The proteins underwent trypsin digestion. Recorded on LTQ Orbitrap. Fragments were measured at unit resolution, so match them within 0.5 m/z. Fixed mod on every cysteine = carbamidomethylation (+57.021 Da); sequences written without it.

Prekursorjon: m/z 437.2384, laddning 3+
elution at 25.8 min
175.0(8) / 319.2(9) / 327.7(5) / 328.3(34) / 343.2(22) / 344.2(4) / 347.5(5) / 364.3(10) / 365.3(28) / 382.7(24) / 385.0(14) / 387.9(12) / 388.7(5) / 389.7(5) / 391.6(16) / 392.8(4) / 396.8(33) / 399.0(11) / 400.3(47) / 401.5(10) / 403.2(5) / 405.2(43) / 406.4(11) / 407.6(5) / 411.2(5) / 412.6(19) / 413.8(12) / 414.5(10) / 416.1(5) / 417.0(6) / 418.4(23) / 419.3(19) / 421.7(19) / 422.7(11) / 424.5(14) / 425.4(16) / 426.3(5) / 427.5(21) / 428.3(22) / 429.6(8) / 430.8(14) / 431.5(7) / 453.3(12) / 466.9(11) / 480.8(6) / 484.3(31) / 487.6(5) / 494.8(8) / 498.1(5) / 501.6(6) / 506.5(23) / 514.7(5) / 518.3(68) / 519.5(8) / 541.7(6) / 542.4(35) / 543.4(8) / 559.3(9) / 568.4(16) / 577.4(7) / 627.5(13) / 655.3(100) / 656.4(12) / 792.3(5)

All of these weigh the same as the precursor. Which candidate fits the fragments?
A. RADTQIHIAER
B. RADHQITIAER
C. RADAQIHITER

C: RADAQIHITER. Matching b and y ions: 7 for A, 8 for B and 16 for C.

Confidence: 99%
Labelled peaks: {"y5 or b6": 655.3, "y4": 518.3, "y3": 405.2, "y5++ or b6++": 328.3, "b7++": 396.8, "y8++": 484.3, "b3": 343.2, "b10++ or y10-H2O++": 568.4, "y6++": 385.0, "b7-H2O++": 387.9, "b8++": 453.3, "b6-H2O++ or y5-H2O++": 319.2, "b10-H2O++": 559.3, "y1": 175.0, "y10++": 577.4, "b7": 792.3}